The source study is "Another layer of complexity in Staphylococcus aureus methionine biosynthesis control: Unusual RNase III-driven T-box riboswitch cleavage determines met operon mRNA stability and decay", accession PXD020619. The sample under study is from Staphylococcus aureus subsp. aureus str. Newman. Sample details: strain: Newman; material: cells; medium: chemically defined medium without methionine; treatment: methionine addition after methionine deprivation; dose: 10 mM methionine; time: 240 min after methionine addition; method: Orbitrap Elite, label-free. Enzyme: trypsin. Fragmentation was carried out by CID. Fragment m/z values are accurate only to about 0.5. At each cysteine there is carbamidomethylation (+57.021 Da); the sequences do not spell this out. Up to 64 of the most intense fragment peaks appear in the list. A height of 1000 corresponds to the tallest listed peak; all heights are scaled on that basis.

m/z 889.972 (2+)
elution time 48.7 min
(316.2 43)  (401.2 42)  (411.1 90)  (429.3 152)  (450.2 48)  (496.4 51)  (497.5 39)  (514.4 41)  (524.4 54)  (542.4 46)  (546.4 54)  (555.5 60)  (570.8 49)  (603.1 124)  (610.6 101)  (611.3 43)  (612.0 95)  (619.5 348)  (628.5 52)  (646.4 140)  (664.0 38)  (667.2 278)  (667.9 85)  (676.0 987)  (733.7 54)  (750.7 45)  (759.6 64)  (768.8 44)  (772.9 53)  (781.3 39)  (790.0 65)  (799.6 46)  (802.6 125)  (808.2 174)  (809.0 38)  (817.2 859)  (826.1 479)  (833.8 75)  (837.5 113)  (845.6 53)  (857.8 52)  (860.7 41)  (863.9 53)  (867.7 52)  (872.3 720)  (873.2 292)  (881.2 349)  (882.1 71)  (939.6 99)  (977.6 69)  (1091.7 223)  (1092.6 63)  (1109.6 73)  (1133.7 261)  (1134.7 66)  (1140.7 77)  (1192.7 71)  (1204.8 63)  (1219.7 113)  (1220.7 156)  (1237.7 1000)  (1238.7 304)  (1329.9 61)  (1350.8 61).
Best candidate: LSLDIPSNHRPVTSDK
Match confidence: confident, 99%
Modifications: none
Theoretical neutral mass: 1777.9323 Da
Explained intensity: 63%
Order not shown by the fragments: L1-S2, L3-D4, S7-N8, P11-V12, T13-D15
Matched peaks:
(316.2 43)(?)  (401.2 42)(a4)  (411.1 90)(?)  (429.3 152)(b4)  (450.2 48)(y4)  (496.4 51)(?)  (497.5 39)(?)  (514.4 41)(a5)  (524.4 54)(b5-H2O)  (542.4 46)(b5)  (546.4 54)(?)  (555.5 60)(?)  (570.8 49)(?)  (603.1 124)(?)  (610.6 101)(y11-H2O 2+)  (611.3 43)(?)  (612.0 95)(?)  (619.5 348)(y11 2+)  (628.5 52)(y6-H2O)  (646.4 140)(y6)  (664.0 38)(?)  (667.2 278)(y12-H2O 2+)  (667.9 85)(?)  (676.0 987)(y12 2+)  (733.7 54)(?)  (750.7 45)(?)  (759.6 64)(?)  (768.8 44)(?)  (772.9 53)(?)  (781.3 39)(?)  (790.0 65)(y14 2+)  (799.6 46)(?)  (802.6 125)(y7)  (808.2 174)(b15-H2O 2+)  (809.0 38)(?)  (817.2 859)(b15 2+)  (826.1 479)(?)  (833.8 75)(?)  (837.5 113)(?)  (845.6 53)(?)  (857.8 52)(?)  (860.7 41)(?)  (863.9 53)(?)  (867.7 52)(?)  (872.3 720)(?)  (873.2 292)(?)  (881.2 349)(prec-H2O 2+)  (882.1 71)(?)  (939.6 99)(y8)  (977.6 69)(b9)  (1091.7 223)(?)  (1092.6 63)(?)  (1109.6 73)(?)  (1133.7 261)(b10)  (1134.7 66)(b10 isotope)  (1140.7 77)(y10)  (1192.7 71)(?)  (1204.8 63)(?)  (1219.7 113)(y11-H2O)  (1220.7 156)(y11-NH3)  (1237.7 1000)(y11)  (1238.7 304)(y11 isotope)  (1329.9 61)(b12)  (1350.8 61)(y12).